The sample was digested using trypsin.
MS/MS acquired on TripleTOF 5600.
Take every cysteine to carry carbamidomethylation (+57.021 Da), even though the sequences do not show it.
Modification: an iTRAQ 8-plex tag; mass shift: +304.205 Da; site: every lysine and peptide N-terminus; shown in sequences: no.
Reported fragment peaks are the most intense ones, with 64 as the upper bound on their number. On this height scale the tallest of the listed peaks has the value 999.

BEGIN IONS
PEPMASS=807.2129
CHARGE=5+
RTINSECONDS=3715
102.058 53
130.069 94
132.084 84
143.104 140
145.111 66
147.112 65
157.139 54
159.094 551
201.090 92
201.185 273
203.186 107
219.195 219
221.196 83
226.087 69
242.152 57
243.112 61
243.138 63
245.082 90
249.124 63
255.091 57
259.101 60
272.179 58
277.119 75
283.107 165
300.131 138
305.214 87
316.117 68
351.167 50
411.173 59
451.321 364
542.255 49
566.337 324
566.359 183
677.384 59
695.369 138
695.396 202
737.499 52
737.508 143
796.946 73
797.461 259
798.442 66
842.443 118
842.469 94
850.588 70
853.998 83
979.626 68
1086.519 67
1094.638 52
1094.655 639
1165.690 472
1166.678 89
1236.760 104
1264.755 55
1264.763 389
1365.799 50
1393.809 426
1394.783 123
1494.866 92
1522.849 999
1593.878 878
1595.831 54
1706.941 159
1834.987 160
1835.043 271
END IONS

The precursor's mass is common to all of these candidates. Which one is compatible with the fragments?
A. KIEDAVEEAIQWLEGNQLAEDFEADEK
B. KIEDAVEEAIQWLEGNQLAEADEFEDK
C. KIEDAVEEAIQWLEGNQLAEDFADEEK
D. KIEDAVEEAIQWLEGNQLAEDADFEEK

Selected: B, KIEDAVEEAIQWLEGNQLAEADEFEDK. Looking at matched b and y ions, we get 14 for A, 18 for B, 13 for C and 13 for D.

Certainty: 99%
Ions assigned: imm. W (159.094); int(EF-CO) (249.124); int(EF) (277.119); y1 (451.321); y2 (566.337); y3-H2O (677.384); y3 (695.396); b1 (737.508); b9++ (797.461); y4 (842.469); b2 (850.588); b10++ (853.998); b3 (979.626); y6 (1086.519); b4 (1094.655); b5 (1165.690); b6 (1264.763); b7 (1393.809); b8 (1522.849); b9 (1593.878); b23++ (1595.831); b10 (1706.941); b11 (1835.043)